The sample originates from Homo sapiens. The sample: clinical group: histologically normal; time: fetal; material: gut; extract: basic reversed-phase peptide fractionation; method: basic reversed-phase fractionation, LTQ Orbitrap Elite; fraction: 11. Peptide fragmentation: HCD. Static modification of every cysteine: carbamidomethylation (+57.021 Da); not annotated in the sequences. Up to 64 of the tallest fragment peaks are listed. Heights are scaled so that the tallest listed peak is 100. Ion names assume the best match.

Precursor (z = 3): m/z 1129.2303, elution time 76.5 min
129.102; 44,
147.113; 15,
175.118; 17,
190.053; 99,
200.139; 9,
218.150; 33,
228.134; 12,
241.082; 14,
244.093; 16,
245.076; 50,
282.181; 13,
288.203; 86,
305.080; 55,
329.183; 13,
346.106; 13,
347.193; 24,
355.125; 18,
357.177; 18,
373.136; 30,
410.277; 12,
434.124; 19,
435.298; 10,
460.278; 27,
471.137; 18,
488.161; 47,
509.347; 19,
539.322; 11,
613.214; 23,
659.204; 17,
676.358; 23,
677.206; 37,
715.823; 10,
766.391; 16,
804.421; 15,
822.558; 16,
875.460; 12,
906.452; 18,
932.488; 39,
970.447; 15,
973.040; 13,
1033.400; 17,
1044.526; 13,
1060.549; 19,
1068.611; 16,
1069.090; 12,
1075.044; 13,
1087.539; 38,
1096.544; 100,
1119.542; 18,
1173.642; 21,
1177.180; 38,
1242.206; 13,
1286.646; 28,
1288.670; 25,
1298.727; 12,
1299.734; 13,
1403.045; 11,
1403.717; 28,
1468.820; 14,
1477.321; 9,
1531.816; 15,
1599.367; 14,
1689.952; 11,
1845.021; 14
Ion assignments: 129.102 (y1-H2O), 147.113 (y1), 190.053 (b1), 200.139 (y2-H2O), 218.150 (y2), 241.082 (b2-CH4SO), 282.181 (internal PLA), 305.080 (b2), 329.183 (y3-H2O), 347.193 (y3), 355.125 (internal DEQ-H2O), 357.177 (internal QDL), 373.136 (internal DEQ), 410.277 (internal PLAK), 434.124 (b3), 460.278 (y4), 488.161 (internal DEQD), 509.347 (internal PLAKV), 613.214 (b5-CH4SO), 659.204 (b5-H2O), 676.358 (y6), 677.206 (b5), 766.391 (y14²⁺), 804.421 (y7), 875.460 (y8)
Candidate peptides:
#1 [Acetyl]-M[Oxidation]DEQDLNEPLAKVSLLKDDLQGAQSEIEAK (highly likely)
Mods: acetylation on the N-terminus and oxidation on M1
Share of listed intensity explained: 43%
Bonds covered: 12 of 29
Protein's organism: Homo sapiens
Measured neutral mass: 3384.669 Da
Order not fixed by the main ion series: Q4-D5, L6-L16, K17-G22, S25-E26